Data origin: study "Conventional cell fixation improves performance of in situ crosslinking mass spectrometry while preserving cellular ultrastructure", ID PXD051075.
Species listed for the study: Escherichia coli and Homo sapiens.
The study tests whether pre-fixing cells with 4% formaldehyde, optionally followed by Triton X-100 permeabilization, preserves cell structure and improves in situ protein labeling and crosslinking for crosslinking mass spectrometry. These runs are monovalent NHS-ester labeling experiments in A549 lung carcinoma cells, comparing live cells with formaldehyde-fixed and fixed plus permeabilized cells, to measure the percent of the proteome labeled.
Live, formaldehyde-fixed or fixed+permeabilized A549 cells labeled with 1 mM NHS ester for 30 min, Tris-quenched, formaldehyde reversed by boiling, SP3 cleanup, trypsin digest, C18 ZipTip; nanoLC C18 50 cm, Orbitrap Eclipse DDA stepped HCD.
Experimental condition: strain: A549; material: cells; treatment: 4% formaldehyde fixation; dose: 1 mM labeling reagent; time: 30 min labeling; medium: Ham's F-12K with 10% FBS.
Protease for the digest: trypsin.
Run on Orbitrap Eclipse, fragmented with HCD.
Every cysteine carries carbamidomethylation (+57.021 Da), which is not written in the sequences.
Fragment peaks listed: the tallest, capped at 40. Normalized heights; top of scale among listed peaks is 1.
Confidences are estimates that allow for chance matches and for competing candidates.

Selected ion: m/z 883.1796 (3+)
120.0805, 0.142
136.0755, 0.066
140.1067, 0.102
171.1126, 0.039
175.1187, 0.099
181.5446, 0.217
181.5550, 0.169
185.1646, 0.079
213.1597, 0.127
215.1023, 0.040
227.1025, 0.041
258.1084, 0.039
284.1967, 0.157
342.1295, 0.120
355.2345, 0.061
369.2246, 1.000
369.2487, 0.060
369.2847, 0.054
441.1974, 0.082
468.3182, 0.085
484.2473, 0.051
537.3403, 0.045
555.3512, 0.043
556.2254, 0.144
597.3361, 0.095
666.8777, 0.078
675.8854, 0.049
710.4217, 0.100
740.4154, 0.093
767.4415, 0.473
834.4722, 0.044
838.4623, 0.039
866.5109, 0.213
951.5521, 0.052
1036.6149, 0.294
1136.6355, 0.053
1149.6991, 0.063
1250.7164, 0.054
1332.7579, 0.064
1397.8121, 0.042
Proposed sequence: AVLAGSLLGPTSRSAALLGGRWLQPR, 60%
Precursor neutral mass: 2646.517 Da
Ion assignments: y1+ at 175.1187, y15++ at 834.4722, b2+ at 171.1126, b3+ at 284.1967, b4+ at 355.2345, y6-NH3+ at 838.4623